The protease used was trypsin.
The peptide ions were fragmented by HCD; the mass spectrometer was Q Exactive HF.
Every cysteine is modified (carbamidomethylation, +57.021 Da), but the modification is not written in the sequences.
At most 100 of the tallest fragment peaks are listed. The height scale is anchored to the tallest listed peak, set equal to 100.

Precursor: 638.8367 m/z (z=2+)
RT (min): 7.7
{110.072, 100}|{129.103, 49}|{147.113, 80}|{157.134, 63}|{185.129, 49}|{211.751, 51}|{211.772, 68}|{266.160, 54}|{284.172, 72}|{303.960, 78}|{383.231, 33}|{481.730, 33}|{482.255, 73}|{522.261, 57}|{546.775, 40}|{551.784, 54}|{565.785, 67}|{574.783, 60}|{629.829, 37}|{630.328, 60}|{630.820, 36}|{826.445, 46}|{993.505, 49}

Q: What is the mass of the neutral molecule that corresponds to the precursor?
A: The m/z less the proton mass (1.00728), all multiplied by 2, is 1275.659 Da.

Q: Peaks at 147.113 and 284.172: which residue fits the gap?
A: The spacing comes out at 137.059. That corresponds to histidine (H), residue mass 137.059.

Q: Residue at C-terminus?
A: K (lysine).

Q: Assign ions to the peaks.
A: 147.11 y1 +K | 284.17 y2 +H | 826.45 y7 | 482.26 y8^2 +H | 546.78 y9^2 +E | 185.13 b2 +AL | 522.26 b5 +EHA | 993.51 b9 | 565.79 b10^2 +H | 129.10 y1-H2O | 266.16 y2-H2O | 157.13 a2 | 629.83 prec-H2O^2 | 630.33 prec-NH3^2 | 110.07 immonium H

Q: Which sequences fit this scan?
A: ALEHAKDEVHK
Assignment confidence: 99%